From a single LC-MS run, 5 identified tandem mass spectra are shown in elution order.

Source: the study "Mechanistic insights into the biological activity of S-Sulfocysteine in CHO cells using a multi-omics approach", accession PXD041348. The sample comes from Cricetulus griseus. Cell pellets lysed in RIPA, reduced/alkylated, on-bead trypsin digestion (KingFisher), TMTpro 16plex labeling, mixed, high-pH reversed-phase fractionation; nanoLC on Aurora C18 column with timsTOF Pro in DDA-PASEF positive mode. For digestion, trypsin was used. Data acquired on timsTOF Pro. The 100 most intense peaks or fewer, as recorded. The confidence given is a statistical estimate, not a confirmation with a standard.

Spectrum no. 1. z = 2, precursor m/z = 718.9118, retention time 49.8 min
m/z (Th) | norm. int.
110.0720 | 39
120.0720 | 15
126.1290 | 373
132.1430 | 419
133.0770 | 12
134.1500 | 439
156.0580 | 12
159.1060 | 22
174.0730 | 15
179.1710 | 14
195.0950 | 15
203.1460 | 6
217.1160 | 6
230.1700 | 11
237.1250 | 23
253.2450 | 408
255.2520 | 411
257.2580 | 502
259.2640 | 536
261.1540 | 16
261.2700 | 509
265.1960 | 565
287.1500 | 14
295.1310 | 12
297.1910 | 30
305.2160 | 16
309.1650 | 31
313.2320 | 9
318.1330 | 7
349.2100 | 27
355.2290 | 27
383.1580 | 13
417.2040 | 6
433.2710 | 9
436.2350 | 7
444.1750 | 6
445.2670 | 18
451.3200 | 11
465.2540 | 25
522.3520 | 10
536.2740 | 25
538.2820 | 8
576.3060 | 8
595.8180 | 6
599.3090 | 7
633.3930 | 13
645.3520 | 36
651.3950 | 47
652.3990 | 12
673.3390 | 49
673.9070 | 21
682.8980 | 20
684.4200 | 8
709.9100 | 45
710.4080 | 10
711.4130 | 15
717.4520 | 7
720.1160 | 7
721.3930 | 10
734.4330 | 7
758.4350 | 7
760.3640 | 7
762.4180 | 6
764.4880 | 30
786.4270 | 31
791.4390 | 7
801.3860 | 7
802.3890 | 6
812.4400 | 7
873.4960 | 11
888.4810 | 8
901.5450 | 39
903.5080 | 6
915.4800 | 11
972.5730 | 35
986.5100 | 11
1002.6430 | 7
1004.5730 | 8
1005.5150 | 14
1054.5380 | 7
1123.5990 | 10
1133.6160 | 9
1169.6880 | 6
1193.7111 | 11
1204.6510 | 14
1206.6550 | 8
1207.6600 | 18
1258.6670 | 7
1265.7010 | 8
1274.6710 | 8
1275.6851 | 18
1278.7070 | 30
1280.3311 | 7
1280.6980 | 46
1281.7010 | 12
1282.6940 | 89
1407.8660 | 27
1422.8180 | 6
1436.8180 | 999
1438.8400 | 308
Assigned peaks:
- 451.3200: y1
- 522.3520: y2
- 651.3950: y3
- 764.4880: y4
- 901.5450: y5
- 972.5730: y6
- 465.2540: b1
- 536.2740: b2
- 673.3390: b3
- 786.4270: b4
- 915.4800: b5
- 986.5100: b6
- 633.3930: y3-H2O
- 645.3520: a3
- 758.4350: a4
- 709.9100: precursor-H2O^2+
- 1436.8180: precursor
- 110.0720: imm. H
- 305.2160: intact tag
- 126.1290: tag reporter
- 132.1430: tag reporter
- 134.1500: tag reporter
- 652.3990: y3 iso1
- 710.4080: precursor-H2O^2+ iso1
Candidate: [TMTpro]-C[Carbamidomethyl]AHIEAK[TMTpro] [probable, 90%]

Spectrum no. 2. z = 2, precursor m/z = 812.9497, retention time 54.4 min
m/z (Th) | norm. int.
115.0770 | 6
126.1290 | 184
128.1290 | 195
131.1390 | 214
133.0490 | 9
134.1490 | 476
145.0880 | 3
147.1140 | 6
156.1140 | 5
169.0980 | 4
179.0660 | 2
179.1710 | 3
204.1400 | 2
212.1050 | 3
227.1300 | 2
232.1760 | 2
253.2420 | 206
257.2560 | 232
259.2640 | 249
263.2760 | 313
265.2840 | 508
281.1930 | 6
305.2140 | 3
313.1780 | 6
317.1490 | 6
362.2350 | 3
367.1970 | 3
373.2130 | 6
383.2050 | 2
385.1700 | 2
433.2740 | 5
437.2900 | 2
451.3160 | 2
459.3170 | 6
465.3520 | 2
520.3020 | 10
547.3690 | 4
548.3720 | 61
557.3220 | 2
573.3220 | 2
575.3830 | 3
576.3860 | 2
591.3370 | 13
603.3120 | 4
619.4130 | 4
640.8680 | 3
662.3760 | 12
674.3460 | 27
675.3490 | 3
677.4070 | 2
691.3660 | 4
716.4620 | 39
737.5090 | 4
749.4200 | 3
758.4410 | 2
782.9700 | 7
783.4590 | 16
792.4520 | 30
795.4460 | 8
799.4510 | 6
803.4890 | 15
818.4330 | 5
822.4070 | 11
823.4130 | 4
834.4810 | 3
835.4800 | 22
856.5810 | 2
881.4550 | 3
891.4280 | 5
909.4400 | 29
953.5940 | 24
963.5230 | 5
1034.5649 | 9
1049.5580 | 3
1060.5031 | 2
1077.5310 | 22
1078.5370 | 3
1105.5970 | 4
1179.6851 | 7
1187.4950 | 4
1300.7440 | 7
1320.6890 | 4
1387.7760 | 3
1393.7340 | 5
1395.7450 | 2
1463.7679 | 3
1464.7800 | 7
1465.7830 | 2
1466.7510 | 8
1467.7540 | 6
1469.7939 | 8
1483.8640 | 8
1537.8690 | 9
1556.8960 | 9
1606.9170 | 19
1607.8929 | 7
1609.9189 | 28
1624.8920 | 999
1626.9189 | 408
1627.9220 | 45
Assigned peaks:
- 451.3160: y1
- 548.3720: y2
- 619.4130: y3
- 716.4620: y4
- 803.4890: y5
- 963.5230: y6
- 1034.5649: y7
- 1105.5970: y8
- 362.2350: b1
- 433.2740: b2
- 520.3020: b3
- 591.3370: b4
- 662.3760: b5
- 822.4070: b6
- 909.4400: b7
- 1077.5310: b9
- 573.3220: b4-H2O
- 891.4280: b7-H2O
- 1624.8920: precursor
- 305.2140: intact tag
- 126.1290: tag reporter
- 128.1290: tag reporter
- 131.1390: tag reporter
- 134.1490: tag reporter
- 823.4130: b6 iso1
- 1078.5370: b9 iso1
Candidate: [TMTpro]-GASAAC[Carbamidomethyl]SPAPK[TMTpro] [probable, 90%]

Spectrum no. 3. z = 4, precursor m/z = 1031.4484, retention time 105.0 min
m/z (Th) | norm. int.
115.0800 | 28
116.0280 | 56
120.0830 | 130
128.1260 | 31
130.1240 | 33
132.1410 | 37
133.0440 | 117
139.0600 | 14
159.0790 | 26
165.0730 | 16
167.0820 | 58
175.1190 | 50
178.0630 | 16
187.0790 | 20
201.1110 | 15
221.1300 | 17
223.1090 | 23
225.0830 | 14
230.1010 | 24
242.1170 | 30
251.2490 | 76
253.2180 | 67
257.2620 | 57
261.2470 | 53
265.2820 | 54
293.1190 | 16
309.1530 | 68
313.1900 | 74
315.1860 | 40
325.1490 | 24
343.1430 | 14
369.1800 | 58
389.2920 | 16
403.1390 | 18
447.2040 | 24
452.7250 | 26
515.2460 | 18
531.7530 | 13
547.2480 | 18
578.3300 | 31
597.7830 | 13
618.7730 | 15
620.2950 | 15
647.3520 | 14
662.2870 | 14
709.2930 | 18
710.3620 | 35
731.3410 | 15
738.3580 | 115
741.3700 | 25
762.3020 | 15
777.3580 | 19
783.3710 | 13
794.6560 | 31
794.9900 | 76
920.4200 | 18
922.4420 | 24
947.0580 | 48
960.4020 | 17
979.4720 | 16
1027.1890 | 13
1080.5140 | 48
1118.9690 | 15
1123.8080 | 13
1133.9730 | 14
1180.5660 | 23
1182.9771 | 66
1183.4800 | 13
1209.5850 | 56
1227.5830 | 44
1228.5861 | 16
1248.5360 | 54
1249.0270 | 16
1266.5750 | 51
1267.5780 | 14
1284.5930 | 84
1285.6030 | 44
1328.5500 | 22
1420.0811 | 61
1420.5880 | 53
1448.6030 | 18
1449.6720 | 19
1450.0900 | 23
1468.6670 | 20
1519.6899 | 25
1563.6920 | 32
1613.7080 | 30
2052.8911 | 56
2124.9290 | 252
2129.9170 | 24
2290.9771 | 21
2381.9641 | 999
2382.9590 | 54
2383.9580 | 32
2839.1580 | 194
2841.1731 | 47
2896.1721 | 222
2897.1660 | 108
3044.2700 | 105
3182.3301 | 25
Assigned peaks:
- 175.1190: y1
- 762.3020: y21^3+
- 2381.9641: y22
- 794.6560: y22^3+
- 2839.1580: y26
- 1420.0811: y26^2+
- 947.0580: y26^3+
- 2896.1721: y27
- 1448.6030: y27^2+
- 578.3300: b2
- 738.3580: b3
- 922.4420: b5
- 979.4720: b6
- 1080.5140: b7
- 1227.5830: b8
- 1284.5930: b9
- 1468.6670: b11
- 223.1090: y4-NH3^2+
- 1182.9771: y22-NH3^2+
- 1209.5850: b8-H2O
- 1266.5750: b9-H2O
- 710.3620: a3
- 1027.1890: precursor-NH3^4+
- 547.2480: int. PSGTFG
- 120.0830: imm. F
- 133.0440: imm. C(cam)
- 128.1260: tag reporter
- 132.1410: tag reporter
- 794.9900: y22^3+ iso1
- 1183.4800: y22-NH3^2+ iso1
- 1228.5861: b8 iso1
- 1267.5780: b9-H2O iso1
- 1285.6030: b9 iso1
- 1420.5880: y26^2+ iso1
- 2382.9590: y22 iso1
- 2383.9580: y22 iso2
- 2897.1660: y27 iso1
Candidate: [TMTpro]-LC[Carbamidomethyl]C[Carbamidomethyl]PSGTFGPSC[Carbamidomethyl]LPC[Carbamidomethyl]PGGTERPC[Carbamidomethyl]GGYGQC[Carbamidomethyl]EGEGTR [probable, 90%]

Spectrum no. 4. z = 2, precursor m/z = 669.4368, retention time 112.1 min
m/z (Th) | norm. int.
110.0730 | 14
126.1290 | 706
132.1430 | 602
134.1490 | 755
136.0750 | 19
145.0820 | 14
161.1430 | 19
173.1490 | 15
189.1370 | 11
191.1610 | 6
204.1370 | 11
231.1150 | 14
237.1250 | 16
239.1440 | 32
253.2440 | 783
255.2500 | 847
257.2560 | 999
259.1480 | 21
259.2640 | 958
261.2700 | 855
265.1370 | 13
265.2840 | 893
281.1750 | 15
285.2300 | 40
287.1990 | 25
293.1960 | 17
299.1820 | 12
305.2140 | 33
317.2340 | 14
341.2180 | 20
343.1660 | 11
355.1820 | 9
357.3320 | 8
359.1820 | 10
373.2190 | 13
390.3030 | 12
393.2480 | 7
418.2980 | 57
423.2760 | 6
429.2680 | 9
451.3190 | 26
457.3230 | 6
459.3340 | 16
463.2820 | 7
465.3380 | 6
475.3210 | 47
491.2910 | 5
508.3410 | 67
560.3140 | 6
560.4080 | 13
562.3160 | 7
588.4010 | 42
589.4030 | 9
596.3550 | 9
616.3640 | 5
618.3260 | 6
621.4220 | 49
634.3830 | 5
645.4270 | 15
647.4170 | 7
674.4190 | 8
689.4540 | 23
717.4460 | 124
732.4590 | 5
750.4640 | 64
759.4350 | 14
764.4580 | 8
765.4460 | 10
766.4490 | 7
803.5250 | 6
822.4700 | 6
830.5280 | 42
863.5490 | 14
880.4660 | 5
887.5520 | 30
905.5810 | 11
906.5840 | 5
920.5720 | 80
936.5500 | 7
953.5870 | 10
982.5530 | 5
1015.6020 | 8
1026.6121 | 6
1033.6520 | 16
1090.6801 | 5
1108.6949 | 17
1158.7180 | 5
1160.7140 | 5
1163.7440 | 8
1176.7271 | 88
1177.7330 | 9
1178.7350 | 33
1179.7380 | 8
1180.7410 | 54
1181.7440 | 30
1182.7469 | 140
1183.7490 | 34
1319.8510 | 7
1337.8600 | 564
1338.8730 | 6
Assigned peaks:
- 451.3190: y1
- 508.3410: y2
- 621.4220: y3
- 750.4640: y4
- 863.5490: y5
- 920.5720: y6
- 418.2980: b1
- 475.3210: b2
- 588.4010: b3
- 717.4460: b4
- 830.5280: b5
- 887.5520: b6
- 732.4590: y4-H2O
- 423.2760: y5-H2O^2+
- 390.3030: a1
- 560.4080: a3
- 689.4540: a4
- 1337.8600: precursor
- 305.2140: intact tag
- 126.1290: tag reporter
- 132.1430: tag reporter
- 134.1490: tag reporter
- 589.4030: b3 iso1
- 1338.8730: precursor iso1
Candidate: [TMTpro]-LGLELGK[TMTpro] [probable, 90%]

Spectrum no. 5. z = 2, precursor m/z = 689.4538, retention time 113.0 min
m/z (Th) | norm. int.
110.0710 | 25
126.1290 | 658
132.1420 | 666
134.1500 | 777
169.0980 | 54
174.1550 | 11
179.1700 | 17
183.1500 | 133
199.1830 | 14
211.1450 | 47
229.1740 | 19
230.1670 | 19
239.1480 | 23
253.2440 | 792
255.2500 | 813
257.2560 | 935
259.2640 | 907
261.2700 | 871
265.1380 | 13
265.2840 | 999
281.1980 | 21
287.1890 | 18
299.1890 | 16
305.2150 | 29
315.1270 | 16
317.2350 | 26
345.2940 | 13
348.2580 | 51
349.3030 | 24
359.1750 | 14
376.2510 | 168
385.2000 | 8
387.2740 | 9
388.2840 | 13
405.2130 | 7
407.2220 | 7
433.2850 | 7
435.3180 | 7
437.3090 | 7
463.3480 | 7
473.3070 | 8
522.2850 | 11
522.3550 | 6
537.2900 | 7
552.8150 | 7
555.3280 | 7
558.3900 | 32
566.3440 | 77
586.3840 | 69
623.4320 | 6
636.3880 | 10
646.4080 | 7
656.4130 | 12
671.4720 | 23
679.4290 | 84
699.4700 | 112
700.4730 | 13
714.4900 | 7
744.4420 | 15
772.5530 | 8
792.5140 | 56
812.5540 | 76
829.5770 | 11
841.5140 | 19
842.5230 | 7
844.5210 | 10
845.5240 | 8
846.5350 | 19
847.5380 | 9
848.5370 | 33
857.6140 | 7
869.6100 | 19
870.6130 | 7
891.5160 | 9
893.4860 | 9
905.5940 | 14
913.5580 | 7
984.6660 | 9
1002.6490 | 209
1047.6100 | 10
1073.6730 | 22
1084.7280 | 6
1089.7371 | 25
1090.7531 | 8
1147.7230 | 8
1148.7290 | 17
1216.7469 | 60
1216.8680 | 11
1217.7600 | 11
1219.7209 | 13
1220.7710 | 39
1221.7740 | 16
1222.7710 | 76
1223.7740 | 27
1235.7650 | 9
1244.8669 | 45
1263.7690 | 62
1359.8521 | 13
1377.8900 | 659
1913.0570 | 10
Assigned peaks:
- 566.3440: y2
- 679.4290: y3
- 792.5140: y4
- 905.5940: y5
- 1002.6490: y6
- 376.2510: b1
- 473.3070: b2
- 586.3840: b3
- 699.4700: b4
- 812.5540: b5
- 1244.8669: b6
- 348.2580: a1
- 558.3900: a3
- 671.4720: a4
- 1216.8680: a6
- 1377.8900: precursor
- 305.2150: intact tag
- 126.1290: tag reporter
- 132.1420: tag reporter
- 134.1500: tag reporter
- 700.4730: b4 iso1
Candidate: [TMTpro]-APLLLK[TMTpro]D [probable, 90%]